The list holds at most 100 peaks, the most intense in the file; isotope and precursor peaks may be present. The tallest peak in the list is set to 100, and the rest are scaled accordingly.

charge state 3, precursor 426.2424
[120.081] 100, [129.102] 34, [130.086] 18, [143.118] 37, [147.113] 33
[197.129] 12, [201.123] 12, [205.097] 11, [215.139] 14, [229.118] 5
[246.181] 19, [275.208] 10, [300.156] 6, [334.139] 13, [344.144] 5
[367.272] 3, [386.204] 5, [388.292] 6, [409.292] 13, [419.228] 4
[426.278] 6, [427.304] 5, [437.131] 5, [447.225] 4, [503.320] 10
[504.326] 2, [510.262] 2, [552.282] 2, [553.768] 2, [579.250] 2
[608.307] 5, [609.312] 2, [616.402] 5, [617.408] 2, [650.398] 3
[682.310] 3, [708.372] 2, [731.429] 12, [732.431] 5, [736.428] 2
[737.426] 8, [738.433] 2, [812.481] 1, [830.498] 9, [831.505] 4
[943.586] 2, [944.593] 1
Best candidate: FGEIVDIDIKK
Confidence: 0.99
Molecular formula: C59H97N13O18
Matched intensity: 68%
Bond coverage: 9 of 10
Precursor neutral mass: 1275.705 Da
Order not fixed by the main ion series: F1-G2
Identified fragments: 147.113: y1 +K, 275.208: y2 +K, 388.292: y3 +I, 503.320: y4 +D, 616.402: y5 +I, 731.429: y6 +D, 830.498: y7 +V, 943.586: y8 +I, 205.097: b2 +FG, 334.139: b3 +E, 447.225: b4 +I, 129.102: y1-H2O, 130.086: y1-NH3, 812.481: y7-H2O, 419.228: a4, 201.123: internal-DI-CO, 229.118: internal-DI, 300.156: internal-GEI, 344.144: internal-DID, 120.081: imm F, 504.326: y4 isotope, 617.408: y5 isotope, 732.431: y6 isotope, 831.505: y7 isotope, 944.593: y8 isotope

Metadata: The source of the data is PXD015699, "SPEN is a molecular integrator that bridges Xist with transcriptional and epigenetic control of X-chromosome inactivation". The sample was sourced from Mus musculus. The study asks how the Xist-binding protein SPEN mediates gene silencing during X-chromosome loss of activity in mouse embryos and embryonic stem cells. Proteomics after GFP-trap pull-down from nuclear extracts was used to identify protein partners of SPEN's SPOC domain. Recorded for this sample: material: nuclear extract; extract: GFP-trap immunoprecipitate. Digestion protease: trypsin. Peptides were fragmented with HCD and the spectra were recorded on Q Exactive HF-X.